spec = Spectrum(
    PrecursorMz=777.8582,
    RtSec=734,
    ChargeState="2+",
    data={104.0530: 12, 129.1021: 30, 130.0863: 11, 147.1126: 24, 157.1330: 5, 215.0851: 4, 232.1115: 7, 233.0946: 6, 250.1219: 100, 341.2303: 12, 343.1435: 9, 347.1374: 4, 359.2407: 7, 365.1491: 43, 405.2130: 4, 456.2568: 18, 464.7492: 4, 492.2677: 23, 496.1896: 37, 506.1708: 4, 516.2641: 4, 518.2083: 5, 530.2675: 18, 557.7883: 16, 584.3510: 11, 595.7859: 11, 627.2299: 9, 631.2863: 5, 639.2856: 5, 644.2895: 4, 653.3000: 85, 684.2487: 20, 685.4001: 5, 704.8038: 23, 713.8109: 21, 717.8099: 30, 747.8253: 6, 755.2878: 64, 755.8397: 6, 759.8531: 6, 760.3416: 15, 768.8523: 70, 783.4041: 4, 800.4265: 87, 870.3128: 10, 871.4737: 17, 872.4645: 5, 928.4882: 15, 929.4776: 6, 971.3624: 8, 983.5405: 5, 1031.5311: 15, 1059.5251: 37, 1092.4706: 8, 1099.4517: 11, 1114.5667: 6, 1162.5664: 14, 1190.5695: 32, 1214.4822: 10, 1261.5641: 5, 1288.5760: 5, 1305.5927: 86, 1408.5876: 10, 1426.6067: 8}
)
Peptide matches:
* ALRDKTDAGMMDCK - 99%
PTMs: none
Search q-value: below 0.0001
Protein match: Elongation factor Ts (tsf, B2UPX5)
Residues the ladder does not order: A1-R3
What each peak is:
104.0530	immonium M
129.1021	y1-H2O
130.0863	y1-NH3
147.1126	y1
157.1330	a2
232.1115	y2-H2O
233.0946	y2-NH3
250.1219	y2
341.2303	b3
347.1374	y3-H2O
365.1491	y3
456.2568	b4
464.7492	b9++
496.1896	y4
530.2675	b10++
584.3510	b5
595.7859	b11++
627.2299	y5
644.2895	b12-H2O++
653.3000	b12++
684.2487	y6
685.4001	b6
704.8038	b13++
755.2878	y7
768.8523	prec-H2O++
783.4041	b7-NH3
800.4265	b7
870.3128	y8
928.4882	b9
971.3624	y9
1031.5311	a10
1059.5251	b10
1099.4517	y10
1162.5664	a11
1190.5695	b11
1214.4822	y11
1288.5760	b12-NH3
1305.5927	b12

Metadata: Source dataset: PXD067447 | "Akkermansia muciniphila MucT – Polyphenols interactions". Sample from Akkermansia muciniphila ATCC BAA-835. Recorded for this sample: strain: MucT (ATCC BAA-835); material: cells; medium: basal medium; treatment: vehicle control; time: 21 h. The digestion used trypsin. Run on Orbitrap Exploris 480, fragmented with HCD.